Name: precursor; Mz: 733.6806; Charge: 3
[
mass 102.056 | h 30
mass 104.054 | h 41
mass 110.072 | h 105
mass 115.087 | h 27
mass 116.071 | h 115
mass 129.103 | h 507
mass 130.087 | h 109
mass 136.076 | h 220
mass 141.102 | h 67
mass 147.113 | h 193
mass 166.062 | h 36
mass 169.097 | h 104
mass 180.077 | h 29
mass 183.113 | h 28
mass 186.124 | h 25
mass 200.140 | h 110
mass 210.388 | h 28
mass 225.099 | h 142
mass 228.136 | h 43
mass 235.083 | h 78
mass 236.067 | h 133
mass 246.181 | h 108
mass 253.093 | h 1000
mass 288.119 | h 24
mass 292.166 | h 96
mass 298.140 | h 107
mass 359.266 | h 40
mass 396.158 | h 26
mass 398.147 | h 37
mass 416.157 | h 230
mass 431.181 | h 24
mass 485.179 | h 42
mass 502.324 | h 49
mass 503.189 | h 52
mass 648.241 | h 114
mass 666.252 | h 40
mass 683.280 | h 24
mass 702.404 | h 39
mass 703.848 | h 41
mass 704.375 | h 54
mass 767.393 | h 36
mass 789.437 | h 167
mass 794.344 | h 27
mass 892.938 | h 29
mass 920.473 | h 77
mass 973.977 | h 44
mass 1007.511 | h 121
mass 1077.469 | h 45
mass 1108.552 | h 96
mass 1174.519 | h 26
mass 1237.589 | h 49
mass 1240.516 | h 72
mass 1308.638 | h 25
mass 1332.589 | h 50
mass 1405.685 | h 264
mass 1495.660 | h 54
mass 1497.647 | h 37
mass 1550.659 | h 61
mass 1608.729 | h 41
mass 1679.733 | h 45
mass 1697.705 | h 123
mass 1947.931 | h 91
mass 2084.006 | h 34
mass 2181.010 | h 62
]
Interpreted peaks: 147.113 [y(1)]; 246.181 [y(2)]; 359.266 [y(3)]; 502.324 [y(4)]; 702.404 [y(6)]; 789.437 [y(7)]; 920.473 [y(8)]; 1007.511 [y(9)]; 1108.552 [y(10)]; 1237.589 [y(11)]; 1308.638 [y(12)]; 1405.685 [y(13)]; 767.393 [y(14)++]; 973.977 [y(17)++]; 2084.006 [y(18)]; 253.093 [b(2)]; 416.157 [b(3)]; 503.189 [b(4)]; 666.252 [b(5)]; 794.344 [b(6)]; 1697.705 [b(15)]; 129.103 [y(1)-H2O]; 130.087 [y(1)-NH3]; 235.083 [b(2)-H2O]; 398.147 [b(3)-H2O]; 485.179 [b(4)-H2O]; 648.241 [b(5)-H2O]; 1174.519 [b(10)-H2O]; 1550.659 [b(14)-H2O]; 225.099 [a(2)]; 141.102 [int PA-CO]; 169.097 [int PA]; 288.119 [int SAE]; 292.166 [int YK]; 298.140 [int PAE]; 431.181 [int SAEE(me)]; 102.056 [Imm-E]; 104.054 [Imm-M]; 110.072 [Imm-H]; 136.076 [Imm-Y]
Interpretation: DHYSYKPAETSMSAEE(me)LVK
Probability correct: 0.85
Could also be: none in contention
Mods: methylation on E16
Theoretical neutral mass: 2198.0201 Da
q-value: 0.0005
Organism: Bacillus subtilis
Observed mass: 2198.020 Da

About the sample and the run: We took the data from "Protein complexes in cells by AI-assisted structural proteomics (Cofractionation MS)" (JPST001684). The sample derives from Bacillus subtilis subsp. subtilis str. 168. Experimental condition: strain: 168. The enzyme used for digestion was trypsin. These spectra were measured on Q Exactive.